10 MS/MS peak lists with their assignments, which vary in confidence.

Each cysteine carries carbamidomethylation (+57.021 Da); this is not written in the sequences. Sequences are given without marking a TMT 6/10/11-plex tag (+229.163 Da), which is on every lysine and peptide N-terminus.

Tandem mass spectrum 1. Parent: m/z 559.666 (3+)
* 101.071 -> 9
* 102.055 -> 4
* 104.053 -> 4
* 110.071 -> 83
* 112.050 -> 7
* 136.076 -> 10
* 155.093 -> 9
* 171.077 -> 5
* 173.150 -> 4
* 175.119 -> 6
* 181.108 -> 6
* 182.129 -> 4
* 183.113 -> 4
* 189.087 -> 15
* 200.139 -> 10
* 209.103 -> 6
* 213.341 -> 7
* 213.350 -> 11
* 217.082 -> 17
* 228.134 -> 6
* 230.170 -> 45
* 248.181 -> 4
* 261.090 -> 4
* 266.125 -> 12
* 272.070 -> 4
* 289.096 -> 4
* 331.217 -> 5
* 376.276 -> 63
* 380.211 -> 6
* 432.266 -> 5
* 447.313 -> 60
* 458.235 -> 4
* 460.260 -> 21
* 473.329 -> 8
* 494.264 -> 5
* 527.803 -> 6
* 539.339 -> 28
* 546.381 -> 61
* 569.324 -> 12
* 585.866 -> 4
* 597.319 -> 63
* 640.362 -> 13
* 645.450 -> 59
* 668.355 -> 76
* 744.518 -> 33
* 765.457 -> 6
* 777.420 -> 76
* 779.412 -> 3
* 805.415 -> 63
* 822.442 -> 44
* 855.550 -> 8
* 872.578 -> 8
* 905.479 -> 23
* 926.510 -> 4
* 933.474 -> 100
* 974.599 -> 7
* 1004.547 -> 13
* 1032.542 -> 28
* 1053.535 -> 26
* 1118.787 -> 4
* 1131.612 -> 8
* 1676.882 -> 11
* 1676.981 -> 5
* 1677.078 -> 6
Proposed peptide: TEHAHQVVVAK
Confidence: 0.99
Chemical formula: C69[13C]8H127N19[15N]2O20 | Bond coverage: 10 of 10 | Protein's organism: Homo sapiens
Peak assignments:
  376.276 y1 +K
  447.313 y2 +A
  546.381 y3 +V
  645.450 y4 +V
  744.518 y5 +V
  872.578 y6 +Q
  331.217 b1 +T
  460.260 b2 +E
  597.319 b3 +H
  668.355 b4 +A
  805.415 b5 +H
  933.474 b6 +Q
  1032.542 b7 +V
  1131.612 b8 +V
  855.550 y6-NH3
  458.235 b6-H2O++
  432.266 a2
  569.324 a3
  640.362 a4
  777.420 a5
  905.479 a6
  1004.547 a7
  1676.981 prec
  181.108 int HA-CO
  200.139 int QV-CO
  209.103 int HA
  228.134 int QV
  266.125 int HQ
  101.071 Q immonium
  102.055 E immonium
  110.071 H immonium
  230.170 whole tag

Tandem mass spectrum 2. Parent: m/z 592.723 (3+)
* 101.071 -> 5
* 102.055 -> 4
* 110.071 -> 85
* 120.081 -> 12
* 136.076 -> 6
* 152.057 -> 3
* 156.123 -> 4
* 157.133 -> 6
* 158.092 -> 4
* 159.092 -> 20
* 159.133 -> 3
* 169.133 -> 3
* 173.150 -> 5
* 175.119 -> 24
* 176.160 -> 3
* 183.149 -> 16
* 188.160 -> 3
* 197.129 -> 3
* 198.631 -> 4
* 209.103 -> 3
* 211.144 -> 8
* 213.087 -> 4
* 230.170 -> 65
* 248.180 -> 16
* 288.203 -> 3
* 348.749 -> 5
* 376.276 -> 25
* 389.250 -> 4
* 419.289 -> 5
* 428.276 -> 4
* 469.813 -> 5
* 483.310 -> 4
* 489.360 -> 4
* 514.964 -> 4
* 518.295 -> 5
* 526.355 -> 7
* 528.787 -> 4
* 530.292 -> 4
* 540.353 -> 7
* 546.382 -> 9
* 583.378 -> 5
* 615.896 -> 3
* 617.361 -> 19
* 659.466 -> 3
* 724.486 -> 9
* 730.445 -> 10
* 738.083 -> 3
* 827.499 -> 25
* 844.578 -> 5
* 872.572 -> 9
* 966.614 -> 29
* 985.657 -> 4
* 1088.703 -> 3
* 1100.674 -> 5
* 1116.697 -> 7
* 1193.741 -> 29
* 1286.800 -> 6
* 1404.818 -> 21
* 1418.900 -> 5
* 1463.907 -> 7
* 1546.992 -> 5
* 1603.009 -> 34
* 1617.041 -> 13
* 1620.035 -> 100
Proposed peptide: RKEIMLGLK with an M+1 precursor
Confidence: 0.90
Chemical formula: C72[13C]12H150N17[15N]3O18S | Bond coverage: 6 of 8 | Protein's organism: Homo sapiens
Peak assignments:
  376.276 y1 +K
  489.360 y2 +L
  546.382 y3 +G
  659.466 y4 +L
  872.572 b3 +RKE
  985.657 b4 +I
  1116.697 b5 +M
  1286.800 b7 +LG
  428.276 b3-NH3++
  844.578 a3
  1088.703 a5
  102.055 E immonium
  230.170 whole tag

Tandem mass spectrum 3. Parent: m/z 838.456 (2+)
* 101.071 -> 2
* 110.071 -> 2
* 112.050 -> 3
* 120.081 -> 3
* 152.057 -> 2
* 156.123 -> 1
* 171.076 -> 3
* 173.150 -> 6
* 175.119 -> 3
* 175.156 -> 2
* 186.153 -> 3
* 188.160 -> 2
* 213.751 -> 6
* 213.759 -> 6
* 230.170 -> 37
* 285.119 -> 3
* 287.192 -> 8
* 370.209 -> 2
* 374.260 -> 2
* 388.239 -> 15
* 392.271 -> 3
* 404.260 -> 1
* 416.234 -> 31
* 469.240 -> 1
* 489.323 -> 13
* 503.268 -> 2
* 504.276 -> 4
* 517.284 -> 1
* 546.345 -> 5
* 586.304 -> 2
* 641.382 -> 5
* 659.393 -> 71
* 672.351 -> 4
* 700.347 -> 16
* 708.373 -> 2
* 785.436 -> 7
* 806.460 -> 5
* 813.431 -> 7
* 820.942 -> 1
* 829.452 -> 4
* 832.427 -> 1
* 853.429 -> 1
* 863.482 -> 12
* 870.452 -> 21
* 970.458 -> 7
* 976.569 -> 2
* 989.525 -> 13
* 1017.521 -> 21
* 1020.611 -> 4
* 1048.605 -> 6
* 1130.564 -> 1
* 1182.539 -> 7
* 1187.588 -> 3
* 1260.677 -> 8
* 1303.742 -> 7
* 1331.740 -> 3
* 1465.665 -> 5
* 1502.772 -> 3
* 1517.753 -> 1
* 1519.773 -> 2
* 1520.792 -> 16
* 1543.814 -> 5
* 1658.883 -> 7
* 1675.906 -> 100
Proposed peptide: GEP[Oxidation]GNIGFP[Oxidation]GP[Oxidation]K
Confidence: 0.75
Peak assignments:
  489.323 y2 +P[Oxidation]K
  546.345 y3 +G
  659.393 y4 +P[Oxidation]
  806.460 y5 +F
  863.482 y6 +G
  976.569 y7 +I
  1260.677 y10 +P[Oxidation]GN
  287.192 b1 +G
  416.234 b2 +E
  586.304 b4 +P[Oxidation]G
  700.347 b5 +N
  813.431 b6 +I
  870.452 b7 +G
  1017.521 b8 +F
  1130.564 b9 +P[Oxidation]
  1187.588 b10 +G
  641.382 y4-H2O
  853.429 b7-NH3
  388.239 a2
  672.351 a5
  785.436 a6
  989.525 a8
  829.452 prec-H2O++
  1675.906 prec
  171.076 int P[Oxidation]G
  285.119 int P[Oxidation]GN
  120.081 F immonium
  230.170 whole tag

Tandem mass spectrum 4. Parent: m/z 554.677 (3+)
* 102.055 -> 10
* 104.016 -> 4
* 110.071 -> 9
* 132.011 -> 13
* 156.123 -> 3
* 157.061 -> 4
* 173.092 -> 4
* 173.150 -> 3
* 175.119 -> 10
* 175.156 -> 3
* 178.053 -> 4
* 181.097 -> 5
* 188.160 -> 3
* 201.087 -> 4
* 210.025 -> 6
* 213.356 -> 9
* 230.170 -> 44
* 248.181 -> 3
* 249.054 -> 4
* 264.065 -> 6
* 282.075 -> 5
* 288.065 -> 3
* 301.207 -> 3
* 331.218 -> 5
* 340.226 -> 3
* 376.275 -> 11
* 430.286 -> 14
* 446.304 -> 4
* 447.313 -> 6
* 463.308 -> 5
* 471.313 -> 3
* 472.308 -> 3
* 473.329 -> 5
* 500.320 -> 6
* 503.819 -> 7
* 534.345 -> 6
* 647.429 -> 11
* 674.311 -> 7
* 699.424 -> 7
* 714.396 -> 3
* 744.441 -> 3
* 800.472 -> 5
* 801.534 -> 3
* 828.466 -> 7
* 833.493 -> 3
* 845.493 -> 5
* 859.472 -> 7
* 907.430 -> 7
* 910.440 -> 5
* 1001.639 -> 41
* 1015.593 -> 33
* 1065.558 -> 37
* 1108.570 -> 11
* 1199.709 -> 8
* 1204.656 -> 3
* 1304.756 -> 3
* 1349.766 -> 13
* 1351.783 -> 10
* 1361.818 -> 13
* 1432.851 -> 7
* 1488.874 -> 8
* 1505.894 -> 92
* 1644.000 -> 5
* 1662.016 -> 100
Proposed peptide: AGNKADLASK
Confidence: 0.85
Chemical formula: C64[13C]12H131N16[15N]3O21 | Bond coverage: 6 of 9 | Protein's organism: Homo sapiens
Peak assignments:
  376.275 y1 +K
  463.308 y2 +S
  534.345 y3 +A
  647.429 y4 +L
  833.493 y6 +AD
  1361.818 y9 +GNK
  301.207 b1 +A
  1015.593 b6
  1199.709 b8 +LA
  744.441 y5-H2O
  1662.016 prec
  230.170 whole tag

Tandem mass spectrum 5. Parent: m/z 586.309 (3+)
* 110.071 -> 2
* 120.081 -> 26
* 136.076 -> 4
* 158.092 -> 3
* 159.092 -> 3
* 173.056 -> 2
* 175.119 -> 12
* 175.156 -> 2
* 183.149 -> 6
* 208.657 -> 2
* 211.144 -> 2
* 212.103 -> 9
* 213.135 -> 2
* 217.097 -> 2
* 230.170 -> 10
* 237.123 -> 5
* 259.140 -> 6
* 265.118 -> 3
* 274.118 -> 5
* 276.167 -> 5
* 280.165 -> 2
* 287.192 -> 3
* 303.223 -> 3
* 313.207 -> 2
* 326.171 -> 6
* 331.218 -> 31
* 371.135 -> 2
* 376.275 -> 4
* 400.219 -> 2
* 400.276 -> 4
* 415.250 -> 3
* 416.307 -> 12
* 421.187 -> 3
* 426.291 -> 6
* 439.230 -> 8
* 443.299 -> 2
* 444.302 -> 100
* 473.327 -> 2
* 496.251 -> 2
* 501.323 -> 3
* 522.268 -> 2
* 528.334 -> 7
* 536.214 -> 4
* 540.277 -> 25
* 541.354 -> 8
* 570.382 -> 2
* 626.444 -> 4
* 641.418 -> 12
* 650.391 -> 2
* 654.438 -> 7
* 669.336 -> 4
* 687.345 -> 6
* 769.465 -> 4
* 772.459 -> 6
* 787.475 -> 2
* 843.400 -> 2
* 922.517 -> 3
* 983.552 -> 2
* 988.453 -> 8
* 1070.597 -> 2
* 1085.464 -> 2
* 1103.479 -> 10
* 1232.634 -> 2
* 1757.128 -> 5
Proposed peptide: TIPIDGN[Ammonia-loss]FFTYTR
Confidence: 0.70
Peak assignments:
  175.119 y1 +R
  276.167 y2 +T
  439.230 y3 +Y
  540.277 y4 +T
  687.345 y5 +F
  988.453 y8 +GN[Ammonia-loss]F
  1103.479 y9 +D
  331.218 b1 +T
  444.302 b2 +I
  541.354 b3 +P
  654.438 b4 +I
  769.465 b5 +D
  158.092 y1-NH3
  259.140 y2-NH3
  522.268 y4-H2O
  669.336 y5-H2O
  1085.464 y9-H2O
  426.291 b2-H2O
  303.223 a1
  416.307 a2
  626.444 a4
  173.056 int DG
  183.149 int IP-CO
  211.144 int IP
  237.123 int TY-CO
  265.118 int TY
  326.171 int PID
  120.081 F immonium
  136.076 Y immonium
  230.170 whole tag

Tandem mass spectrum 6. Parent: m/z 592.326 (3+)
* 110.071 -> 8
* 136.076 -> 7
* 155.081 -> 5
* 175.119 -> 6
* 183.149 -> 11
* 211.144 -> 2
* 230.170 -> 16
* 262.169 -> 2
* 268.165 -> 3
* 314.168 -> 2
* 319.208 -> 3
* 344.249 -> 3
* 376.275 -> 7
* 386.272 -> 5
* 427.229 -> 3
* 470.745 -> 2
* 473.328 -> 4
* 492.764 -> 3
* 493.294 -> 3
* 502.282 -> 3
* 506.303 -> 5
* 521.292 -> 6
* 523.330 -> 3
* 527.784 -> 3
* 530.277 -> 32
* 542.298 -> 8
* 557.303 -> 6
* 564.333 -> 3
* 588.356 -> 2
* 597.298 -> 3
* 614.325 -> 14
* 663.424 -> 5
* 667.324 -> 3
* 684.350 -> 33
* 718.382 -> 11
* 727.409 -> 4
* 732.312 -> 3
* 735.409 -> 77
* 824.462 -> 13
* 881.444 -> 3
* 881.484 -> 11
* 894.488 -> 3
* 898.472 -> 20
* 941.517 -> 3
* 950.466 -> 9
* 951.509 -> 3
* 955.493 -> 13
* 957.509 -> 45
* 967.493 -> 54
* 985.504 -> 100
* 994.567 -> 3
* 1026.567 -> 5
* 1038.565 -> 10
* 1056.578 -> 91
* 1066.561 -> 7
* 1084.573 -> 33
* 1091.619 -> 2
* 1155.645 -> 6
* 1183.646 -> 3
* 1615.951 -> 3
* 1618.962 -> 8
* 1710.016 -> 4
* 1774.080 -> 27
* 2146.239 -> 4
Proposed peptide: EGNPGPLGPIGP[Oxidation]P[Oxidation]GVR
Confidence: 0.75
Peak assignments:
  175.119 y1 +R
  557.303 y5
  614.325 y6 +G
  727.409 y7 +I
  824.462 y8 +P
  881.484 y9 +G
  994.567 y10 +L
  1091.619 y11 +P
  530.277 b3 +EGN
  684.350 b5 +PG
  894.488 b7 +PL
  951.509 b8 +G
  427.229 y4-NH3
  597.298 y6-NH3
  667.324 b5-NH3
  502.282 a3
  230.170 whole tag

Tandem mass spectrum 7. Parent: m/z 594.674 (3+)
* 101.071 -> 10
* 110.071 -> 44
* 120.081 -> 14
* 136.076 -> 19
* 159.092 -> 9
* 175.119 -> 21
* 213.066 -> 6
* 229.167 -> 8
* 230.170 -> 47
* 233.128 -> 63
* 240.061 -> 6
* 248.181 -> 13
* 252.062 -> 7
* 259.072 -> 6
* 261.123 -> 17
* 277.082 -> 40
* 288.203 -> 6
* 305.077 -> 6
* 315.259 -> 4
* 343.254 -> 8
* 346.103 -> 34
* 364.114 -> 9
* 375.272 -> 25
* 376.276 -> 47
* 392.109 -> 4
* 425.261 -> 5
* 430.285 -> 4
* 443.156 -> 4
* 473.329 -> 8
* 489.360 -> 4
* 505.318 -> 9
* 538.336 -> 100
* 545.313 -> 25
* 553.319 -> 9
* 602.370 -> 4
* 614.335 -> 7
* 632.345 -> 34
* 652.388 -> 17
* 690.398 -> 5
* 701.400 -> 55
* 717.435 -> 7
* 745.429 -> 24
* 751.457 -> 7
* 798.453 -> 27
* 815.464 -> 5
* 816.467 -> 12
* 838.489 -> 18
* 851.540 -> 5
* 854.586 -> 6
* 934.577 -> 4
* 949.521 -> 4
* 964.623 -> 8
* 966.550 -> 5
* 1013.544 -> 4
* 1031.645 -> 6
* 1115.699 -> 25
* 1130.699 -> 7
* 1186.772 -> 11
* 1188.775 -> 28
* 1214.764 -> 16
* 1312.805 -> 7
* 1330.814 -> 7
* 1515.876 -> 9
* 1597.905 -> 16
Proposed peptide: ISDSLAQSVVQHLR
Confidence: 0.99
Chemical formula: C74[13C]4H133N22[15N]O24 | Bond coverage: 13 of 13 | Protein's organism: Homo sapiens
Peak assignments:
  175.119 y1 +R
  288.203 y2 +L
  425.261 y3 +H
  553.319 y4 +Q
  652.388 y5 +V
  751.457 y6 +V
  838.489 y7 +S
  966.550 y8 +Q
  343.254 b1 +I
  430.285 b2 +S
  545.313 b3 +D
  632.345 b4 +S
  745.429 b5 +L
  816.467 b6 +A
  949.521 y8-NH3
  614.335 b4-H2O
  798.453 b6-H2O
  1013.544 b8-H2O
  315.259 a1
  717.435 a5
  101.071 Q immonium
  110.071 H immonium
  230.170 whole tag

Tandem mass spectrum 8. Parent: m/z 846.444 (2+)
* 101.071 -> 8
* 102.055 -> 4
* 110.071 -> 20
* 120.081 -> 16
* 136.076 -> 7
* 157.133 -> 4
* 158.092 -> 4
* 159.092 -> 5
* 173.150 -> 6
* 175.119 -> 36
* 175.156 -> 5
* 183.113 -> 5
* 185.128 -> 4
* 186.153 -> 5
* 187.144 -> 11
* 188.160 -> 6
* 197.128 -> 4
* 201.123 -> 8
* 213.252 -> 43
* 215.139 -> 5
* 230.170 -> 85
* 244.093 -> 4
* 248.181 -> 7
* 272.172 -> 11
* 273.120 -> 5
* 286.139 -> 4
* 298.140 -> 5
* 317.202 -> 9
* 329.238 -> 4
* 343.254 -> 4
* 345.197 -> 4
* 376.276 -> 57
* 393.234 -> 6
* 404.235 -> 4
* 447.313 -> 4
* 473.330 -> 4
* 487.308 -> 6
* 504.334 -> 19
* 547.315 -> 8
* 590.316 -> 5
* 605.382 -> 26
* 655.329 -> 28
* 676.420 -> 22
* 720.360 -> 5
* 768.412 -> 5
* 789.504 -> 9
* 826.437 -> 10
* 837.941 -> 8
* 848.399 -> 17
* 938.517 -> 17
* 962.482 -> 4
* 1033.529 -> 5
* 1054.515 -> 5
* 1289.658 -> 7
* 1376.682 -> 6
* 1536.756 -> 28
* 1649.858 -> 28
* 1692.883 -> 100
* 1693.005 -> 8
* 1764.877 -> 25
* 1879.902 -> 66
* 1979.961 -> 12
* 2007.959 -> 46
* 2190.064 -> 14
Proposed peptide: SSWEELASLGLDR
Confidence: 0.75
Peak assignments:
  175.119 y1 +R
  317.202 b1 +S
  404.235 b2 +S
  590.316 b3 +W
  848.399 b5 +EE
  1289.658 b10
  158.092 y1-NH3
  273.120 y2-NH3
  102.055 E immonium
  159.092 W immonium
  230.170 whole tag

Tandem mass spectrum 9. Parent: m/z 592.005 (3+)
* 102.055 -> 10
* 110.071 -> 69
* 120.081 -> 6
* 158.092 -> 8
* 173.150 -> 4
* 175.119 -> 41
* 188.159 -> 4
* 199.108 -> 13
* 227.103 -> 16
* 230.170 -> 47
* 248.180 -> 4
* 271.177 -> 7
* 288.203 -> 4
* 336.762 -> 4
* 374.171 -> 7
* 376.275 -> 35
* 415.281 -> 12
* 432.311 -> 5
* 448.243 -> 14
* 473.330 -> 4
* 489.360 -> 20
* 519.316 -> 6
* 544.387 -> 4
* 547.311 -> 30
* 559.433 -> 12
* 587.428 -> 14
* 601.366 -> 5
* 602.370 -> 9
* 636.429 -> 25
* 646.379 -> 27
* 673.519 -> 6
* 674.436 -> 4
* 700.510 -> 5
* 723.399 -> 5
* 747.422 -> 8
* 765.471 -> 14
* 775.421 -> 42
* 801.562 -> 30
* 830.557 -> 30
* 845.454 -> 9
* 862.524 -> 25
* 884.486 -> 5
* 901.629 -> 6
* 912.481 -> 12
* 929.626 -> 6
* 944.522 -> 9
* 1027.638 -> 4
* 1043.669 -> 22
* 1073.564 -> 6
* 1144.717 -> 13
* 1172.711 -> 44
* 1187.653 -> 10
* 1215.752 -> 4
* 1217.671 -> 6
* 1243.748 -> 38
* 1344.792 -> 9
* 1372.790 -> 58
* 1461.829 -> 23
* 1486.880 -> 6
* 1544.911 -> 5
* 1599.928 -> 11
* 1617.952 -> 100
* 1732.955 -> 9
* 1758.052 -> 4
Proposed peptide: SMVVEHPEFLK
Confidence: 0.99
Chemical formula: C76[13C]8H134N16[15N]2O21S | Bond coverage: 9 of 10 | Protein's organism: Homo sapiens
Peak assignments:
  376.275 y1 +K
  489.360 y2 +L
  636.429 y3 +F
  765.471 y4 +E
  862.524 y5 +P
  448.243 b2 +SM
  547.311 b3 +V
  646.379 b4 +V
  775.421 b5 +E
  912.481 b6 +H
  519.316 a3
  884.486 a6
  374.171 int PEF
  102.055 E immonium
  110.071 H immonium
  120.081 F immonium
  230.170 whole tag

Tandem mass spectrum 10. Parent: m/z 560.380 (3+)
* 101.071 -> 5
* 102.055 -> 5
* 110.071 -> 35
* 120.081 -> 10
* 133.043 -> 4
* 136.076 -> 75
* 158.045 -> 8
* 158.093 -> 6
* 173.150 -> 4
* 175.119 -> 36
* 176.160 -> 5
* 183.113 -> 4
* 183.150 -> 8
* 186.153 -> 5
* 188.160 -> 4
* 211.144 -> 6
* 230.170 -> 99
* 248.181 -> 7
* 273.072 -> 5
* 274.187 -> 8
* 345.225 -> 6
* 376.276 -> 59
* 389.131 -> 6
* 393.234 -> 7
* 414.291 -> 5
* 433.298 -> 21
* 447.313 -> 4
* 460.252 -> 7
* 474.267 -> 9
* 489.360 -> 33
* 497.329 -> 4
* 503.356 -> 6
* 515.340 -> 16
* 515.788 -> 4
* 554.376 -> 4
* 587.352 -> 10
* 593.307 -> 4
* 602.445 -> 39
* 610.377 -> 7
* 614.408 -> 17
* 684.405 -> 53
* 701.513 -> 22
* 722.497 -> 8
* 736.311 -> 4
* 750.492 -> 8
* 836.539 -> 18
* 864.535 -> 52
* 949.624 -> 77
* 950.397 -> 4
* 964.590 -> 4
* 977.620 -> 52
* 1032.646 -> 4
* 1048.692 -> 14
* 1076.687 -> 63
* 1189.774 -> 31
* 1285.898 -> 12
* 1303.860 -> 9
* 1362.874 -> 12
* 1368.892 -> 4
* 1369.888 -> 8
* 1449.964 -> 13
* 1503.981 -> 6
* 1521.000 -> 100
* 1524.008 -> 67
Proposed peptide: YKNIVLLK with an M+1 precursor
Confidence: 0.99
Chemical formula: C72[13C]12H143N14[15N]3O17 | Bond coverage: 7 of 7 | Protein's organism: Homo sapiens
Peak assignments:
  376.276 y1 +K
  489.360 y2 +L
  602.445 y3 +L
  701.513 y4 +V
  1285.898 y7 +KNI
  393.234 b1 +Y
  750.492 b2 +K
  864.535 b3 +N
  977.620 b4 +I
  1076.687 b5 +V
  1189.774 b6 +L
  722.497 a2
  836.539 a3
  949.624 a4
  1048.692 a5
  554.376 prec-NH3+++
  136.076 Y immonium
  230.170 whole tag

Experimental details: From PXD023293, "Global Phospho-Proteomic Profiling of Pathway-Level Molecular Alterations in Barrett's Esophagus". Taxonomy: Homo sapiens. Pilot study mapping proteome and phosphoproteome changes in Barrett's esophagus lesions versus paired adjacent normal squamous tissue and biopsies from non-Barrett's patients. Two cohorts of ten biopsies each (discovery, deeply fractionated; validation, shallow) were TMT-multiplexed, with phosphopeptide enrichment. Protein digestion was performed with trypsin. MS used: Q Exactive HF-X. Peaks come from MaxQuant's processed lists, in which most multiply charged fragments are given as 1+.